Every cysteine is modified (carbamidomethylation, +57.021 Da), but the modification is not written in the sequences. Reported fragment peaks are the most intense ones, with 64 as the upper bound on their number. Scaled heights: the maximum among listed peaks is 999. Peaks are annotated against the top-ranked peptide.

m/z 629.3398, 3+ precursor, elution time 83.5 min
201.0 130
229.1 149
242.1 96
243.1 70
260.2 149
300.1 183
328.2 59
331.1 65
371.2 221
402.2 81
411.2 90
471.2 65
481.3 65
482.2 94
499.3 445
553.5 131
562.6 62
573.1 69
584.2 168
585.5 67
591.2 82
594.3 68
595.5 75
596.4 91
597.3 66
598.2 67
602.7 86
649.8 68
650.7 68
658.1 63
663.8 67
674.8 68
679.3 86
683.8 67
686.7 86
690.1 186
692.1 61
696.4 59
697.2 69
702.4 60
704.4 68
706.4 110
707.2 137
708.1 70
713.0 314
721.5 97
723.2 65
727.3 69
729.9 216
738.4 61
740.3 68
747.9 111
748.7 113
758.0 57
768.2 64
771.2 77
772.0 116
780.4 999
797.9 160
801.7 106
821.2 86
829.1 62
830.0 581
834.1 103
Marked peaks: 780.4 [y13^2]; 499.3 [b9-18^2]; 229.1 [b2]; 553.5 [y14^3]; 201.0 [a2]; 706.4 [y12^2 or y6-18]; 482.2 [y4]; 596.4 [y5]; 411.2 [y3]; 591.2 [y15^3]; 649.8 [y11^2]; 738.4 [b13^2]; 328.2 [b3]
Best candidate: DLVFLRGLTM[Oxidation]QNAVHR (near certain)
Mods: oxidation on M10; Chemical formula: C82H136N26O23S; Precursor error: -0.9 ppm; Share of listed intensity explained: 32%; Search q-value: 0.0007; Source protein: Fatty acid synthase subunit beta (fas1, Q9UUG0); Organism: Schizosaccharomyces pombe; Order not shown by the fragments: F4-L5, R6-Q11, V14-R16

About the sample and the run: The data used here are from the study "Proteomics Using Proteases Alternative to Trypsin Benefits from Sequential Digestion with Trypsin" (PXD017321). The sample under study is from Schizosaccharomyces pombe OY26. Conditions of this sample: strain: oy26; material: whole cell lysate; extract: in-gel digest with AspN. Protease: Asp-N. The instrument was LTQ Orbitrap Elite, and the fragmentation method was CID. The fragment scans are low resolution (about ±0.5 m/z).